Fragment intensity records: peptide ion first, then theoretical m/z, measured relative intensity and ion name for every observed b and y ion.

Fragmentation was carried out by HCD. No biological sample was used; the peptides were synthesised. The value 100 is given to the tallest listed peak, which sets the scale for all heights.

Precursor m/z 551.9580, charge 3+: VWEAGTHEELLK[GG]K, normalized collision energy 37
147.113	65	y1
286.155	49	b2
389.251	100	y2
415.198	5	b3
502.335	31	y3
505.785	60	y7++
556.309	15	y8++
584.820	34	y9++
615.419	23	y4
620.338	69	y10++
684.859	58	y11++
744.461	27	y5
777.899	19	y12++
873.504	51	y6
1010.563	25	y7
1111.611	9	y8
1168.632	11	y9
1239.669	11	y10

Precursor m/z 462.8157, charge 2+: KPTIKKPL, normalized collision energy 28
226.155	32	b2
229.155	100	y2
327.203	2	b3
348.742	4	b6++
350.242	6	y6++
357.250	18	y3
397.268	13	b7++
398.768	86	y7++
440.287	30	b4
485.345	8	y4
568.382	68	b5
598.429	11	y5
696.477	47	b6
699.476	25	y6
796.529	79	y7

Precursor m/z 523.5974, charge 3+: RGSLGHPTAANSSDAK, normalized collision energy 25
147.113	6	y1
218.150	35	y2
304.667	25	b6++
353.193	2	b7++
403.717	12	b8++
439.236	6	b9++
471.267	10	b5
474.754	4	b10++
481.233	100	y10++
531.776	6	b11++
608.326	73	b6
621.284	4	y6
676.321	59	b14++
692.321	6	y7
711.840	10	b15++
763.358	14	y8
864.406	8	y9
961.458	14	y10

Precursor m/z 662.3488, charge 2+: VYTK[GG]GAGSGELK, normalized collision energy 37
147.113	17	y1
260.197	21	y2
263.139	17	b2
364.187	3	b3
389.239	3	y3
446.261	10	y4
480.759	8	y9++
531.283	8	y10++
533.293	8	y5
590.314	24	y6
606.325	1	b4
661.352	20	y7
718.373	100	y8
960.511	22	y9
1061.559	23	y10
1224.622	2	y11

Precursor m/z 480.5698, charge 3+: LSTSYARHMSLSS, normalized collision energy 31
106.050	60	y1
193.082	67	y2
201.123	58	b2
306.166	5	y3
524.256	36	b9++
526.253	8	y9++
552.266	2	b5
567.772	100	b10++
569.769	14	y10++
620.293	48	y11++
624.314	11	b11++
661.297	6	y6
663.809	77	y12++
667.830	7	b12++
779.405	3	b7
817.398	7	y7
888.436	10	y8
1047.504	5	b9
1051.499	8	y9
1134.536	8	b10
1138.531	11	y10

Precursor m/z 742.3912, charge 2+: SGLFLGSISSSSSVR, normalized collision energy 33
145.061	2	b2
175.119	6	y1
258.145	44	b3
274.187	1	y2
361.219	2	y3
405.213	16	b4
448.251	2	y4
518.297	4	b5
535.283	4	y5
622.315	14	y6
709.348	36	y7
822.432	15	y8
909.464	20	y9
966.485	100	y10
1079.569	35	y11
1226.638	9	y12

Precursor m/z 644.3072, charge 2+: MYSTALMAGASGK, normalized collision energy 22
147.113	2	y1
204.134	4	y2
291.166	8	y3
295.111	45	b2
362.203	3	y4
382.143	12	b3
419.225	13	y5
483.191	2	b4
490.262	17	y6
497.255	2	y11++
554.228	9	b5
578.787	6	y12++
621.302	34	y7
667.312	7	b6
734.387	43	y8
798.352	3	b7
805.424	25	y9
869.390	2	b8
906.471	23	y10
993.503	100	y11
997.448	2	b10
1156.567	12	y12